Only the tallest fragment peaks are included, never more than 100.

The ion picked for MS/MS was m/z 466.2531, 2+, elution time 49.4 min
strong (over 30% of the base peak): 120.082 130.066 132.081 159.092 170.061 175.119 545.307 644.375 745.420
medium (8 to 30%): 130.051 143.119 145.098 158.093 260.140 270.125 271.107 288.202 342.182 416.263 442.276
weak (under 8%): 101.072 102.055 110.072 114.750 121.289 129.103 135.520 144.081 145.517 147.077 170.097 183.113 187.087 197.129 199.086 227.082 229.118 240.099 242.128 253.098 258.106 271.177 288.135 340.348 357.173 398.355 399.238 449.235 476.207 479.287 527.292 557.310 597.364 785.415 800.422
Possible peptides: {"WTVEQLR": "99%"}
PTMs: none | Formula: C42H66N12O12 | Precursor error: -0.7 ppm | Backbone bonds with an ion: 6 of 6 | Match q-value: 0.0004 | Source protein: Peptidyl-prolyl cis-trans isomerase FKBP3 (FKBP3, Q00688) | Taxon: Homo sapiens | Measured neutral mass: 930.492 Da | Termini: one end was not made by the enzyme
Peak assignments: y1 = 175.119 | y2 = 288.202 | y3 = 416.263 | y4 = 545.307 | y5 = 644.375 | y6 = 745.420 | b2 = 288.135 | y1-NH3 = 158.093 | y2-NH3 = 271.177 | y3-NH3 = 399.238 | y4-H2O = 527.292 | b2-H2O = 270.125 | a2 = 260.140 | int(VE) = 229.118 | imm Q = 101.072 | imm E = 102.055 | imm W = 159.092

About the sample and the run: Sample from Homo sapiens. Sample details: material: brain tumor tissue; clinical group: meningioma. Protease: trypsin. How were the spectra acquired? On Q Exactive, using HCD.